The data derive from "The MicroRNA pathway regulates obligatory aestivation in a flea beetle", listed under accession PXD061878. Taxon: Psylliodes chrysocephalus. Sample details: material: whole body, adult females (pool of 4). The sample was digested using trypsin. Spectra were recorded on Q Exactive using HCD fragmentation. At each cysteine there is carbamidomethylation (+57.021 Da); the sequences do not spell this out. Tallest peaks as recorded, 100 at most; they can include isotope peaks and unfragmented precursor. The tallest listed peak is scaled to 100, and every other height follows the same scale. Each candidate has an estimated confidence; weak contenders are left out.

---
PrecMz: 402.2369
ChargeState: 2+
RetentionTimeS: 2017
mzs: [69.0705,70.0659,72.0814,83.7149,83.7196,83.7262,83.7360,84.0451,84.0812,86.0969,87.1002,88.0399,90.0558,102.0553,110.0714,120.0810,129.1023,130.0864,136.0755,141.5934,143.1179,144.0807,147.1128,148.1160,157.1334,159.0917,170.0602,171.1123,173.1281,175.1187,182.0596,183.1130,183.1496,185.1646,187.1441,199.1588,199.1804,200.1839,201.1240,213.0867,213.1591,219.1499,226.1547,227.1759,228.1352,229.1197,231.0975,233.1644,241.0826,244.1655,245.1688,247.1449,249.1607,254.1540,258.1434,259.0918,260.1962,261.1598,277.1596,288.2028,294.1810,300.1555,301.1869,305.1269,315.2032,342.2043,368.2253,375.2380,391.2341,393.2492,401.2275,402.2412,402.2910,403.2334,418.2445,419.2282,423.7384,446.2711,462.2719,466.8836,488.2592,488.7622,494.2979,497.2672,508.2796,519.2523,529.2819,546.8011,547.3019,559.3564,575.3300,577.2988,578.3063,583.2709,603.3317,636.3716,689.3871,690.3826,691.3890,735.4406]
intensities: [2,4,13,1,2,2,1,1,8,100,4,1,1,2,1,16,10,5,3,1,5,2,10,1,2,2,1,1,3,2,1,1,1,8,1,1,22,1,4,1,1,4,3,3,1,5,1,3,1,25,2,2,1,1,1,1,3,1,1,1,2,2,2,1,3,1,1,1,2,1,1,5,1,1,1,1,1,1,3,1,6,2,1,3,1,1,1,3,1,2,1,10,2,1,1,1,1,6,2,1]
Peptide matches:
- ILDAFPK - 99%
Modifications: none
Elemental formula: C39H62N8O10
Mass error: +0.4 ppm
Bond coverage: 6 of 6
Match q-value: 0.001
From protein: CHK kinase-like domain-containing protein (PSYICH_LOCUS13268, A0A9P0D7Q0)
Residues: 107-113
Stretches of unproven order: none
Peak identities: immonium P (70.07) | immonium K-NH3 (84.08) | immonium L/I (86.10) | immonium L/I iso1 (87.10) | immonium D (88.04) | immonium F (120.08) | y1-H2O (129.10) | y1-NH3 (130.09) | y1 (147.11) | y1 iso1 (148.12) | a2 (199.18) | a2 iso1 (200.18) | internal LD-CO (201.12) | y2-H2O (226.15) | b2 (227.18) | internal LD (229.12) | y2 (244.17) | y2 iso1 (245.17) | internal LDA (300.16) | b3 (342.20) | y3 (391.23) | y4 (462.27) | y5 (577.30) | y5 iso1 (578.31) | y6 (690.38) | y6 iso1 (691.39)